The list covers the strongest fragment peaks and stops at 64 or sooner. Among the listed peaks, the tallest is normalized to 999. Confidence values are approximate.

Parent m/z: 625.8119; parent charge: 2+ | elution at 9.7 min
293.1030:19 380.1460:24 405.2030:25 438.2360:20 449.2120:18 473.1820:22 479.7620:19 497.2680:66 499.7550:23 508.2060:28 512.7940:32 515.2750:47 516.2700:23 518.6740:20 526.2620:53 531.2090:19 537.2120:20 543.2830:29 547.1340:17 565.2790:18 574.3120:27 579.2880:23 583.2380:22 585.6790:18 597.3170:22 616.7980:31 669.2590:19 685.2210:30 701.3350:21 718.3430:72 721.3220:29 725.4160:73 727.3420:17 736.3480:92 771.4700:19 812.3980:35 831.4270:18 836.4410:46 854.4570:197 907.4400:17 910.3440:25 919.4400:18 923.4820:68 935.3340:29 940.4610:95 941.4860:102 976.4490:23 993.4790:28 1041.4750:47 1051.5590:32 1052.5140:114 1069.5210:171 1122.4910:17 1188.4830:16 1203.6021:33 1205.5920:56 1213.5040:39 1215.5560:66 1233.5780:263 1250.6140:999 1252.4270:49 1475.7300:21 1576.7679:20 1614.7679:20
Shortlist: {"KEKEPLESQY": 0.99}
PTMs: none
Formula: C55H87N13O20
Calculated monoisotopic mass: 1249.6190 Da
Precursor mass error: -7.8 ppm
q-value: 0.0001
Protein: Serine/threonine-protein kinase pim-1 (PIM1, P11309)
Position in protein: 29-38
Protein's organism: Homo sapiens
Assigned peaks: 1250.6140 (prec) | 854.4570 (b7) | 1069.5210 (b9) | 1052.5140 (b9-17) | 941.4860 (b8) | 736.3480 (y6) | 725.4160 (b6) | 718.3430 (y6-18) | 923.4820 (b8-18) | 497.2680 (b4-18) | 526.2620 (b9-18^2) | 515.2750 (b4) | 836.4410 (b7-18) | 1051.5590 (b9-18) | 616.7980 (prec-18^2) | 993.4790 (y8) | 508.2060 (y4-18) | 380.1460 (y3-17) | 516.2700 (b4+i) | 976.4490 (y8-17) | 293.1030 (y2-17) | 1122.4910 (y9)

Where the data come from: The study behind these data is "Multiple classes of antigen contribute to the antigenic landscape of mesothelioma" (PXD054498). Sample organism: Homo sapiens. The sample: material: pleural effusion cells; clinical group: epithelioid malignant pleural mesothelioma; extract: HLA class I peptides (W6/32 immunoprecipitation). No protease was added before measurement. Analysis was carried out on Bruker Daltonics timsTOF series.